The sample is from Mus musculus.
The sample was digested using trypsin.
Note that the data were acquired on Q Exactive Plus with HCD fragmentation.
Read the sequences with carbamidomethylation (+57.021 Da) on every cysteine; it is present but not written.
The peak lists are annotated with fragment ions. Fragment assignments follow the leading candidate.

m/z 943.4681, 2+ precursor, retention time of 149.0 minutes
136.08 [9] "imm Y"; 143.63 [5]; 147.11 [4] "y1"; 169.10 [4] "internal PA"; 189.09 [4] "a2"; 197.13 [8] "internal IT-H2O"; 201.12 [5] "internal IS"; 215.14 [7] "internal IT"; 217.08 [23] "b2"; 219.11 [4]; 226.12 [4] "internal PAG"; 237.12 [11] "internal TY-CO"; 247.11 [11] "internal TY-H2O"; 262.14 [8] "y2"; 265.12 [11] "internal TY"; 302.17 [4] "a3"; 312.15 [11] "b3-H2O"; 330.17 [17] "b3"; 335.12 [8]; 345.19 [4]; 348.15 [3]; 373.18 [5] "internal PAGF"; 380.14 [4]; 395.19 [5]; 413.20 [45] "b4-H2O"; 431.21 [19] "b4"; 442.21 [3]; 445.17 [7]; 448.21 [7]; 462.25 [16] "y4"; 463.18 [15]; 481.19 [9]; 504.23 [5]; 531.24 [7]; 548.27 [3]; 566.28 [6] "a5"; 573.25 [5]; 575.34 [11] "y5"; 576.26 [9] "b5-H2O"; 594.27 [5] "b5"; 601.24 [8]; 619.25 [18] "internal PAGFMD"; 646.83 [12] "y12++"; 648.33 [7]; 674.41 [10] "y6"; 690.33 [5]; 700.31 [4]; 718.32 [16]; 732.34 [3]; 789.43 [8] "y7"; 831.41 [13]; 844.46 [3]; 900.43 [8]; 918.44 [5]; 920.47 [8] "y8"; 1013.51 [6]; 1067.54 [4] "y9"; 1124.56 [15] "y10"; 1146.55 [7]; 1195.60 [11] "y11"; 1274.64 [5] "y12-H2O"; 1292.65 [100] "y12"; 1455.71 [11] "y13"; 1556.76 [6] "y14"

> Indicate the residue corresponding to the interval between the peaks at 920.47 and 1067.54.
Delta = 147.07; match: phenylalanine (F) (residue mass 147.07).

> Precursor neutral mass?
1884.922 Da = 2 × (m/z − 1.00728).

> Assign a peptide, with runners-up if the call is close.
TDITYPAGFMDVISIDK
Assignment confidence: 99%